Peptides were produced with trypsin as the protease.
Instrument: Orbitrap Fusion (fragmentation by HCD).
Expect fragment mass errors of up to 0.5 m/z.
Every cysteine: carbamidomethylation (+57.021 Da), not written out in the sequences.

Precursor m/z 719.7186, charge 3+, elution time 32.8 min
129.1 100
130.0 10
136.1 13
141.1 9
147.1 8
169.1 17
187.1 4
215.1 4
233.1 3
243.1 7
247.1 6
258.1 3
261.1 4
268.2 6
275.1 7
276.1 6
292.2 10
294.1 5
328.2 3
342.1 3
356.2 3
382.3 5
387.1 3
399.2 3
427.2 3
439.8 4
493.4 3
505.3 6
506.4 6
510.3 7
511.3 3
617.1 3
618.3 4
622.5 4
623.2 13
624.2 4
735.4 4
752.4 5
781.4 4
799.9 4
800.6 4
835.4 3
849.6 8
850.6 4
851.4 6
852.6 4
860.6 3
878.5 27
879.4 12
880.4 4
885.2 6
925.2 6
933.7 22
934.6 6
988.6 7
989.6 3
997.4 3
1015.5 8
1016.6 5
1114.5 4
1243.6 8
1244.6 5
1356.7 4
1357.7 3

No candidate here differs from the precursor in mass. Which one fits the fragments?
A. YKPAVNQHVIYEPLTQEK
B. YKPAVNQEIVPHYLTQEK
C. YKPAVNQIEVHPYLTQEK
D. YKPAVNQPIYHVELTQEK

C
How many b and y ions match? 11 for A, 14 for B, 18 for C and 12 for D.

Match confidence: almost certain
Peak labels: 147.1 (y(1)); 505.3 (y(4)); 618.3 (y(5)); 781.4 (y(6)); 878.5 (y(7)); 439.8 (y(7)++); 1015.5 (y(8)); 1114.5 (y(9)); 1243.6 (y(10)); 1356.7 (y(11)); 799.9 (y(13)++); 849.6 (y(14)++); 885.2 (y(15)++); 933.7 (y(16)++); 292.2 (b(2)); 129.1 (y(1)-H2O); 258.1 (y(2)-H2O); 275.1 (b(2)-NH3); 136.1 (imm(Y)); 879.4 (y(7) isotope); 1016.6 (y(8) isotope); 1244.6 (y(10) isotope); 1357.7 (y(11) isotope)